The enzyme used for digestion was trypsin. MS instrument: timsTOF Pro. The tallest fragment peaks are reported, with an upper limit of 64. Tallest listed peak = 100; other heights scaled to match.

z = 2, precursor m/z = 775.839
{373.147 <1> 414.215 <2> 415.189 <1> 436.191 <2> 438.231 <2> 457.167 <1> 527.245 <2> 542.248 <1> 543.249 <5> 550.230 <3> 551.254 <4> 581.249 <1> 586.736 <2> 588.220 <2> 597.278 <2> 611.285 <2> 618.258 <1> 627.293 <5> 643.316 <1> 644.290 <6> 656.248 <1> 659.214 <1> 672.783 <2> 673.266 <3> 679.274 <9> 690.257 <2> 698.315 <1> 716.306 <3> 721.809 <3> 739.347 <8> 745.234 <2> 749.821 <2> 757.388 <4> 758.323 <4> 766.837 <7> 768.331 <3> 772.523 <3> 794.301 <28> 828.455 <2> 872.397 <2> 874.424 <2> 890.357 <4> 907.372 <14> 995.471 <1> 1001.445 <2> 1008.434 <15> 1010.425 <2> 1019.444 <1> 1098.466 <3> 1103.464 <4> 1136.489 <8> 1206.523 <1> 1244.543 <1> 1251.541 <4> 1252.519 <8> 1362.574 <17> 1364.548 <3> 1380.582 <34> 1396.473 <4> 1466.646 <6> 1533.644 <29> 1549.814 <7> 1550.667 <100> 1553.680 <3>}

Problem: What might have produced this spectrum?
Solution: AVQ[Deamidated]DQTLDENEC[Carbamidomethyl]K [0.95]

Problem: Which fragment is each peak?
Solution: b4 at 415.189 | y3 at 436.191 | b5 at 543.249 | y4 at 550.230 | b6 at 644.290 | y5 at 679.274 | precursor-H2O++ at 766.837 | y6 at 794.301 | b8 at 872.397 | y7-NH3 at 890.357 | y7 at 907.372 | b9 at 1001.445 | y8 at 1008.434 | b10-NH3 at 1098.466 | y9 at 1136.489 | b11 at 1244.543 | y11-H2O at 1362.574 | y11 at 1380.582 | precursor at 1550.667

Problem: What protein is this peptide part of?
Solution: Succinate dehydrogenase [ubiquinone] flavoprotein subunit, mitochondrial (L917_00156, W2M498), residues 624 to 636 (not unique: other genes encoding it, 1).

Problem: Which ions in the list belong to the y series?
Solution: y3, y4, y5, y6, y7, y8, y9 and y11.

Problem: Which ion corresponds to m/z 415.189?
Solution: The peak at m/z 415.189 belongs to b4, i.e. the first 4 residues (AVQD), charge 1+.

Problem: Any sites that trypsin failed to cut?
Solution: No, none.